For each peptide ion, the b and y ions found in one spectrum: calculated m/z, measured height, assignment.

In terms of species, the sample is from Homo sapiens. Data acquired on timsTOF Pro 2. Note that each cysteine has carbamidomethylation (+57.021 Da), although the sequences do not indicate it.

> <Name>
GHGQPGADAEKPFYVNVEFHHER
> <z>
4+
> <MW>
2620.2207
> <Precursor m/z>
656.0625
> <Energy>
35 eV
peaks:
1) 195.0876 (293) (b2)
2) 239.1139 (421) (b5(2+))
3) 304.1616 (554) (y2)
4) 396.1752 (622) (b9(2+))
5) 441.2205 (587) (y3)
6) 477.2330 (473) (y7(2+))
7) 534.2419 (290) (b6)
8) 573.2703 (166) (b12(2+))
9) 578.2794 (360) (y4)
10) 605.2791 (476) (b7)
11) 646.8046 (393) (b13(2+))
12) 665.3204 (304) (y10(2+))
13) 720.3060 (263) (b8)
14) 725.3478 (999) (y5)
15) 738.8546 (338) (y11(2+))
16) 777.8704 (556) (b15(2+))
17) 787.3810 (299) (y12(2+))
18) 791.3431 (556) (b9)
19) 854.3904 (459) (y6)
20) 920.3857 (407) (b10)
21) 953.4588 (346) (y7)
22) 1067.5017 (426) (y8)
23) 1166.5702 (28) (y9)
24) 1329.6334 (227) (y10)
//

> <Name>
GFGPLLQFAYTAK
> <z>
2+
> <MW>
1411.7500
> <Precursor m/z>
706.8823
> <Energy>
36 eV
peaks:
1) 472.2554 (999) (b5)
2) 700.3665 (317) (y6)
3) 713.3981 (510) (b7)
4) 828.4250 (619) (y7)
5) 941.5091 (583) (y8)
6) 1054.5931 (333) (y9)
//

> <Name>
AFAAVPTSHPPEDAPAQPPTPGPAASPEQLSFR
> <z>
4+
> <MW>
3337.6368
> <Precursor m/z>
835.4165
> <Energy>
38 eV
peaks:
1) 290.1499 (373) (b3)
2) 325.6847 (534) (y5(2+))
3) 361.1870 (995) (b4)
4) 460.2554 (104) (b5)
5) 678.8489 (738) (y13(2+))
6) 696.3331 (895) (b14(2+))
7) 780.3781 (338) (b16(2+))
8) 826.4255 (903) (y16(2+))
9) 876.4574 (388) (y7)
10) 892.9338 (258) (b18(2+))
11) 941.4601 (999) (b19(2+))
12) 1034.5265 (269) (y9)
13) 1105.5636 (188) (y10)
14) 1202.6165 (215) (y11)
15) 1259.6378 (338) (y12)
16) 1356.6907 (315) (y13)
17) 1554.7911 (38) (y15)
//

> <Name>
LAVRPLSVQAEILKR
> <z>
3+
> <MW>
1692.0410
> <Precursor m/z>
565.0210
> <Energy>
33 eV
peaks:
1) 303.2139 (313) (y2)
2) 365.2345 (589) (y6(2+))
3) 369.2371 (323) (b7(2+))
4) 416.2980 (607) (y3)
5) 418.7713 (586) (b8(2+))
6) 440.2980 (342) (b4)
7) 482.8005 (594) (b9(2+))
8) 529.3820 (423) (y4)
9) 537.3508 (329) (b5)
10) 650.4348 (294) (b6)
11) 658.4246 (781) (y5)
12) 729.4617 (907) (y6)
13) 737.4669 (999) (b7)
14) 754.9672 (331) (y13(2+))
15) 790.4858 (331) (y14(2+))
16) 836.5353 (310) (b8)
17) 857.5203 (547) (y7)
18) 956.5887 (184) (y8)
19) 964.5938 (34) (b9)
20) 1035.6310 (163) (b10)
21) 1043.6207 (103) (y9)
22) 1164.6736 (200) (b11)
23) 1253.7576 (84) (y11)
//

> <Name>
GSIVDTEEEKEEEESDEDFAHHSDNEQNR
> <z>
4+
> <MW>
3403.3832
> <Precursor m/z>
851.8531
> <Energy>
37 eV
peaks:
1) 258.1448 (768) (b3)
2) 357.2133 (547) (b4)
3) 472.2402 (999) (b5)
4) 604.2636 (883) (y10(2+))
5) 660.3060 (841) (y5)
6) 857.3460 (794) (y14(2+))
7) 965.3834 (605) (y16(2+))
8) 1025.9083 (436) (b18(2+))
9) 1158.9473 (978) (y19(2+))
10) 1598.6578 (379) (y13)
//